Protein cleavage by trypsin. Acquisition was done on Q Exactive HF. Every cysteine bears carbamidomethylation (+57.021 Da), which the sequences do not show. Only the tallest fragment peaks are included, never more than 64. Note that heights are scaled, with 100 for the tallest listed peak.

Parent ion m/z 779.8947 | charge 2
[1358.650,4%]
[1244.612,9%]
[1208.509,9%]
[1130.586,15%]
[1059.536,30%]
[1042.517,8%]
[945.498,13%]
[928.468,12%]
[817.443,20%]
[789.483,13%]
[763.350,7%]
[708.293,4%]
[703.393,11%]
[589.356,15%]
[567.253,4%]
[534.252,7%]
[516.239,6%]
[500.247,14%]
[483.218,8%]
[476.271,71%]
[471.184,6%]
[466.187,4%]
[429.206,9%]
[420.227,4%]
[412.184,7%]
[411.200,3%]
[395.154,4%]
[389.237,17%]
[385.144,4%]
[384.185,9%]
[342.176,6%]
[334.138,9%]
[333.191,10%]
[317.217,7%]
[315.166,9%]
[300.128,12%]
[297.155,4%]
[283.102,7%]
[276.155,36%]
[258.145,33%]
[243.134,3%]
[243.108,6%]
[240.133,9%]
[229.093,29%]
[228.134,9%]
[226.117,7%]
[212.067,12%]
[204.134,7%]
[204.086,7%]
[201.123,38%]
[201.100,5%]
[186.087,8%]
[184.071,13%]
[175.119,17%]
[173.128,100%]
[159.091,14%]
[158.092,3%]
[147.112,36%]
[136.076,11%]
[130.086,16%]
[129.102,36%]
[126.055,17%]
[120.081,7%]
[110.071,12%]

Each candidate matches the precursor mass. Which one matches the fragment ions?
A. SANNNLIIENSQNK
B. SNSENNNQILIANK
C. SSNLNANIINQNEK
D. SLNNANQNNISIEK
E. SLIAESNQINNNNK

Pick D, SLNNANQNNISIEK.

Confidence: confident, 99%
What each peak is: 129.102 (y1-18) | 130.086 (y1-17) | 147.112 (y1) | 158.092 (int(NA-28)) | 173.128 (a2) | 186.087 (int(NA)) | 201.123 (b2) | 228.134 (int(LN)) | 229.093 (int(NN)) | 243.108 (int(NQ)) | 243.134 (int(IE)) | 258.145 (y2-18) | 276.155 (y2) | 297.155 (b3-18) | 300.128 (int(NNA)) | 315.166 (b3) | 342.176 (int(LNN)) | 389.237 (y3) | 411.200 (b4-18) | 412.184 (b4-17) | 429.206 (b4) | 476.271 (y4) | 483.218 (b5-17) | 500.247 (b5) | 589.356 (y5) | 703.393 (y6) | 817.443 (y7) | 928.468 (y8-17) | 945.498 (y8) | 1042.517 (y9-17) | 1059.536 (y9) | 1130.586 (y10) | 1244.612 (y11) | 1358.650 (y12)